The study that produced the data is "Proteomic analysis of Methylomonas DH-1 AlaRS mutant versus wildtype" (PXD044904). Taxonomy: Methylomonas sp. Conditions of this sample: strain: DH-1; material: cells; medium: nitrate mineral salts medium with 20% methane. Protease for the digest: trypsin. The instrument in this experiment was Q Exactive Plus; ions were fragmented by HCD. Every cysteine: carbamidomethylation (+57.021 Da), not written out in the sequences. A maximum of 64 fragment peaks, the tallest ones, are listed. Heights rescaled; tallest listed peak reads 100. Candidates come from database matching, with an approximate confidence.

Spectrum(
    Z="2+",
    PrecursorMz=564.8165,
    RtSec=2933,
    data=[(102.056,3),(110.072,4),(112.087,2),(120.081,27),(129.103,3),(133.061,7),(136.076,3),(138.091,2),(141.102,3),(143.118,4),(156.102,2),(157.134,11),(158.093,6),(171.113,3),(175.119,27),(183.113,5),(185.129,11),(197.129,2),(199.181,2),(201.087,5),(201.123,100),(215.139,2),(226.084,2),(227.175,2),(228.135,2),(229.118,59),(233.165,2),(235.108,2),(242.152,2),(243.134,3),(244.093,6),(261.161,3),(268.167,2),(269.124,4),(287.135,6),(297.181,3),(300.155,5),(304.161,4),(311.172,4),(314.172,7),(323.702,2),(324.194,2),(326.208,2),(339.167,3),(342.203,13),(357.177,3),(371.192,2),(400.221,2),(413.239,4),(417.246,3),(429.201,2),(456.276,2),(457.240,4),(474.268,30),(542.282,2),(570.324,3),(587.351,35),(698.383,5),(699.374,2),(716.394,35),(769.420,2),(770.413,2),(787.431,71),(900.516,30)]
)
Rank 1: DLLAELGLER (prob. 99%)
Calculated monoisotopic mass: 1127.6186 Da
Mass error: -0.2 ppm
Backbone bonds with an ion: 8 of 9
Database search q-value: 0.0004
Protein match: ABC transporter (A1356_02545, A0A177NW98)
Position in protein: 128-137
Neutral mass: 1127.618 Da
Residues whose order the peaks leave open: D1-L2
Interpreted peaks:
m/z 175.119: y(1) +R
m/z 304.161: y(2) +E
m/z 417.246: y(3) +L
m/z 474.268: y(4) +G
m/z 587.351: y(5) +L
m/z 716.394: y(6) +E
m/z 787.431: y(7) +A
m/z 900.516: y(8) +L
m/z 229.118: b(2) +DL
m/z 342.203: b(3) +L
m/z 413.239: b(4) +A
m/z 542.282: b(5) +E
m/z 158.093: y(1)-NH3
m/z 287.135: y(2)-NH3
m/z 400.221: y(3)-NH3
m/z 457.240: y(4)-NH3
m/z 570.324: y(5)-NH3
m/z 698.383: y(6)-H2O
m/z 769.420: y(7)-H2O
m/z 324.194: b(3)-H2O
m/z 201.123: a(2)
m/z 143.118: int(LG-CO)
m/z 157.134: int(LA-CO)
m/z 171.113: int(LG)
m/z 185.129: int(LA)
m/z 199.181: int(LL-CO)
m/z 201.087: int(AE)
m/z 215.139: int(EL-CO)
m/z 227.175: int(LL)
m/z 243.134: int(EL)
m/z 300.155: int(ELG)
m/z 314.172: int(LAE)
m/z 371.192: int(AELG)
m/z 102.056: imm E
m/z 112.087: imm R-NH3